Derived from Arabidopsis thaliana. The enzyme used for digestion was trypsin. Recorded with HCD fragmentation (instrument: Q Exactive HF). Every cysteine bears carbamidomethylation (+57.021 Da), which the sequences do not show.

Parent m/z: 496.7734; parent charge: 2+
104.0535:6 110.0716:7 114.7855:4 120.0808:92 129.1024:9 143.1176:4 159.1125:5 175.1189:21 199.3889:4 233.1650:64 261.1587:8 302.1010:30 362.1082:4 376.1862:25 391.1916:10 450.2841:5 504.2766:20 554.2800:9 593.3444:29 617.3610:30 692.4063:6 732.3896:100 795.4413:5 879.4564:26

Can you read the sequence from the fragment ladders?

The precursor, m/z 496.7734 with charge state 2+, has neutral mass 991.532 Da.

The y series goes from the C-terminus, and its starting value is water plus a proton (19.018):
y1 175.1189: +156.1011 = R
y3 391.1916: +216.0727 = a gap, perhaps D + T, or E + S
y4 504.2766: +113.0850 = L/I
y5 617.3610: +113.0844 = L/I
y6 732.3896: +115.0286 = D
y7 879.4564: +147.0668 = F
MH+ - last y ion: 113.08 = L/I

From a start of one proton (1.007), the b ions read from the N-terminal end:
b2 261.1587: +260.1514 = a gap, perhaps F + L/I
b3 376.1862: +115.0275 = D

These steps get as far as LFDLL<216.0727>R, leaving the gaps open. L stands for leucine or isoleucine, which have the same mass.

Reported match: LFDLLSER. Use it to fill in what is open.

The gap of 216.0727 is SE, calculated 216.075.
Total: 991.534 Da calculated, 991.532 Da from the precursor.

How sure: confident
Marked peaks: {"175.1189": "y1", "391.1916": "y3", "504.2766": "y4", "617.3610": "y5", "732.3896": "y6", "879.4564": "y7", "261.1587": "b2", "376.1862": "b3", "233.1650": "a2", "120.0808": "immonium F"}